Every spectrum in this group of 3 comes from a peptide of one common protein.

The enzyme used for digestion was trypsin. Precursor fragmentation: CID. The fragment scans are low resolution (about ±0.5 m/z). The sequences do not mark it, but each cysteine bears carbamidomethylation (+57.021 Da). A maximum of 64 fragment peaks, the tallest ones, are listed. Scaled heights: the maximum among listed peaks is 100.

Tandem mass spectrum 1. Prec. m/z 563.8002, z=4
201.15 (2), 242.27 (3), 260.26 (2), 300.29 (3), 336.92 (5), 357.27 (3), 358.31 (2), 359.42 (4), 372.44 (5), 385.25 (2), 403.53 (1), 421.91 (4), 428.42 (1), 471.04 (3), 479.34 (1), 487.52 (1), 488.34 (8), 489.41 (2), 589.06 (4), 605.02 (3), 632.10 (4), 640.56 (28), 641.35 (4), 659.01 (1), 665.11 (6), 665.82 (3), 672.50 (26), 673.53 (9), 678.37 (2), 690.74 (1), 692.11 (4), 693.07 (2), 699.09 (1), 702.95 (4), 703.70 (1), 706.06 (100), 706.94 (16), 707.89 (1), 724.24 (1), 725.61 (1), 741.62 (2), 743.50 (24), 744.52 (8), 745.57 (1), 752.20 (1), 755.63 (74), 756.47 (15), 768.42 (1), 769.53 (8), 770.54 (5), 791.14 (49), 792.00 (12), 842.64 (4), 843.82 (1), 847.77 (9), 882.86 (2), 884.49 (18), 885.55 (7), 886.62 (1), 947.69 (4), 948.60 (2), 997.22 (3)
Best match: LSVGRDHENEAAMVALAEVLK
Match confidence: very strong, 99%
Fragment annotation: 260.26 [y2 +LK], 359.42 [y3 +V], 488.34 [y4 +E], 672.50 [y6 +LA], 336.92 [y6²⁺], 743.50 [y7 +A], 372.44 [y7²⁺], 842.64 [y8 +V], 201.15 [b2 +LS], 300.29 [b3 +V], 357.27 [b4 +G], 605.02 [b11²⁺], 640.56 [b12²⁺ +A], 706.06 [b13²⁺ +M], 755.63 [b14²⁺ +V], 791.14 [b15²⁺ +A], 847.77 [b16²⁺ +L], 947.69 [b18²⁺ +AE], 997.22 [b19²⁺ +V], 242.27 [y2-H2O], 489.41 [y4+i], 673.53 [y6+i], 843.82 [y8+i]

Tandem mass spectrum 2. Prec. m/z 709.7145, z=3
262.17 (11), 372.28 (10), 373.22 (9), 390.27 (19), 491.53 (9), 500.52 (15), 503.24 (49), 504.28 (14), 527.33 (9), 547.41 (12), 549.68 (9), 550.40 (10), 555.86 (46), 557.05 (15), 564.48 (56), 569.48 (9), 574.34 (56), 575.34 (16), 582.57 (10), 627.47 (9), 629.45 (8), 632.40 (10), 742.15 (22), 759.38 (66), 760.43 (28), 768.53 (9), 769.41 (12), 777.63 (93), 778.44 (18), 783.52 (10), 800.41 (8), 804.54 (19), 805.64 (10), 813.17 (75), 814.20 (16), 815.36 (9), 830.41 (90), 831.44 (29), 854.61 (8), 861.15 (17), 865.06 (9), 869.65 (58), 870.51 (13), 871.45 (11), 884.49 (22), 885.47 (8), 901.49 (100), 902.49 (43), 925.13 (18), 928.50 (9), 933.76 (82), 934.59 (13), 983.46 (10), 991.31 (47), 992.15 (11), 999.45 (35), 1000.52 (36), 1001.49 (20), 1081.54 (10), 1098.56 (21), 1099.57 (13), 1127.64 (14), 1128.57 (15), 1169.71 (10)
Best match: KPFNVNDLAQVAANAALQDK
Match confidence: very strong, 99%
Fragment annotation: 262.17 [y2 +DK], 390.27 [y3 +Q], 503.24 [y4 +L], 574.34 [y5 +A], 759.38 [y7 +NA], 830.41 [y8 +A], 901.49 [y9 +A], 1000.52 [y10 +V], 1128.57 [y11 +Q], 928.50 [b8], 999.45 [b9 +A], 1127.64 [b10 +Q], 564.48 [b10²⁺], 742.15 [b14²⁺], 777.63 [b15²⁺ +A], 813.17 [b16²⁺ +A], 869.65 [b17²⁺ +L], 933.76 [b18²⁺ +Q], 991.31 [b19²⁺ +D], 983.46 [y10-NH3], 768.53 [b15-H2O²⁺], 500.52 [b9²⁺ or y10²⁺], 504.28 [y4+i], 575.34 [y5+i], 760.43 [y7+i], 831.44 [y8+i], 902.49 [y9+i], 1001.49 [y10+i]

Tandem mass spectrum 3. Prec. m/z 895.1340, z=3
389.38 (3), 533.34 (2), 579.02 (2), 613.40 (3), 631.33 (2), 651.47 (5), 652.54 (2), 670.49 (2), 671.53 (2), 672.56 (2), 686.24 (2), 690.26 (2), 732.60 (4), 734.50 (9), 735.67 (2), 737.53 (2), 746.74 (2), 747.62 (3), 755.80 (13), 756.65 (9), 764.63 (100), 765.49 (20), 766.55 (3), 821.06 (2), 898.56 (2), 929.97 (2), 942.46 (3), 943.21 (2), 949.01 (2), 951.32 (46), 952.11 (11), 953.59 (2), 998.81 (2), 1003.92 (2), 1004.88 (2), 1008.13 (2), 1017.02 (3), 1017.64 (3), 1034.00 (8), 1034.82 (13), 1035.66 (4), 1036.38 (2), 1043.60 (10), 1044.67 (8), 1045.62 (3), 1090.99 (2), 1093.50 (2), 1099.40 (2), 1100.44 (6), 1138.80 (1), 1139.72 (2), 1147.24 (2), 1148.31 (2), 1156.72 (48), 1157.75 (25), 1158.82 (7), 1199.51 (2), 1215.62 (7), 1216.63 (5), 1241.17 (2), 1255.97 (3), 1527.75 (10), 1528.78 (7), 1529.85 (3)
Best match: KLEELGLPYIPSQGNFVM[Oxidation]FDTLR
Match confidence: very strong, 99%
Fragment annotation: 389.38 [y3 +TLR], 651.47 [y5 +FD], 1215.62 [y10], 1527.75 [y13 +PSQ], 764.63 [y13²⁺], 951.32 [y16²⁺ +PYI], 1036.38 [y18²⁺ +GL], 613.40 [b5], 670.49 [b6 +G], 1043.60 [b9 +LPY], 1156.72 [b10 +I], 1017.02 [b18²⁺], 755.80 [y13-H2O²⁺ or y13-NH3²⁺], 652.54 [y5+i], 1157.75 [b10+i], 1216.63 [y10+i], 1528.78 [y13+i]

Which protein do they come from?
Histidinol-phosphate aminotransferase (hisC, P60998, Bdellovibrio bacteriovorus).

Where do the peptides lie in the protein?
KPFNVNDLAQVAANAALQDK (256-275), KLEELGLPYIPSQGNFVMFDTLR (295-317), LSVGRDHENEAAMVALAEVLK (347-367).

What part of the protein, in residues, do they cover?
In residues: 64 of 372, or 17%.